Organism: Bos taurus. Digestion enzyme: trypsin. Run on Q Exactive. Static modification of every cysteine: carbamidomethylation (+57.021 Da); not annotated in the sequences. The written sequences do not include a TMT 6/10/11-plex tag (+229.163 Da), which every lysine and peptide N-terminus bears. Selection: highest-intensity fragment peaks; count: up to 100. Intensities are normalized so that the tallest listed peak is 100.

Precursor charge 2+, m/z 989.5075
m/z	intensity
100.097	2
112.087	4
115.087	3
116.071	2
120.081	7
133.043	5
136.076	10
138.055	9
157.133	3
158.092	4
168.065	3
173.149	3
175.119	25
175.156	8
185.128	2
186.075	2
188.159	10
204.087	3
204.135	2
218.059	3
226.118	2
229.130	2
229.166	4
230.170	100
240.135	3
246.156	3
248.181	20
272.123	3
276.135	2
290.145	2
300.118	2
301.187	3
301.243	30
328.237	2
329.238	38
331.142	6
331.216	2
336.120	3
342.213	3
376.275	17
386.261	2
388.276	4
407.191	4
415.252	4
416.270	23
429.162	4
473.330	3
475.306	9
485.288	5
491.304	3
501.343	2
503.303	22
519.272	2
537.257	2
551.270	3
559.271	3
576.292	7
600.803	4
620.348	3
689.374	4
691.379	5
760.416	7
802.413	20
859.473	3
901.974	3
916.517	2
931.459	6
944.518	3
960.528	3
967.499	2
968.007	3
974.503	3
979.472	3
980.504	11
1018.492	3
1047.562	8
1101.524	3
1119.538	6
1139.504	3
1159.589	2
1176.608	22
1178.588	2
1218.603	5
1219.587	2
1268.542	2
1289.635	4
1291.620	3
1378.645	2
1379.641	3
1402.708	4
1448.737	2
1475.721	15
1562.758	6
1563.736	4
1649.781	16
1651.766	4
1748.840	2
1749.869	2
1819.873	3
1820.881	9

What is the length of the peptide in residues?
17 residues in total.

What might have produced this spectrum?
VSSPSDESTVALGCLAR
Chance of being right: 99%

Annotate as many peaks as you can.
112.09 = immonium R-NH3, 133.04 = immonium C(cam), 157.13 = int AL-CO, 158.09 = y1-NH3, 175.12 = y1, 185.13 = int AL, 218.06 = int GC, 229.13 = y2-NH3, 230.17 = cleaved tag, 246.16 = y2, 272.12 = int SSP, 300.12 = int PSD, 301.24 = a1, 329.24 = b1, 331.14 = int LGC, 342.21 = y3-NH3, 388.28 = a2, 416.27 = b2, 429.16 = int PSDE, 475.31 = a3, 485.29 = b3-H2O, 503.30 = b3, 519.27 = y4, 559.27 = y5-NH3, 576.29 = y5, 689.37 = y6, 760.42 = y7, 802.41 = b6, 859.47 = y8, 931.46 = b7, 960.53 = y9, 980.50 = parent-H2O^2+, 1018.49 = b8, 1047.56 = y10, 1101.52 = b9-H2O, 1119.54 = b9, 1159.59 = y11-NH3, 1176.61 = y11, 1218.60 = b10, 1289.64 = b11, 1291.62 = y12, 1378.65 = y13, 1379.64 = y13 13C, 1402.71 = b12, 1475.72 = y14, 1562.76 = y15, 1649.78 = y16

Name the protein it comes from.
Ig mu chain C region (A0A3Q1M032), residues 60 to 76; the same sequence is also encoded elsewhere (other genes: 1).

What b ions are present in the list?
b1, b2, b3, b6, b7, b8, b9, b10, b11 and b12.

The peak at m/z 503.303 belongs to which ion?
m/z 503.303 is b3: the first 3 residues (VSS), charge 1+.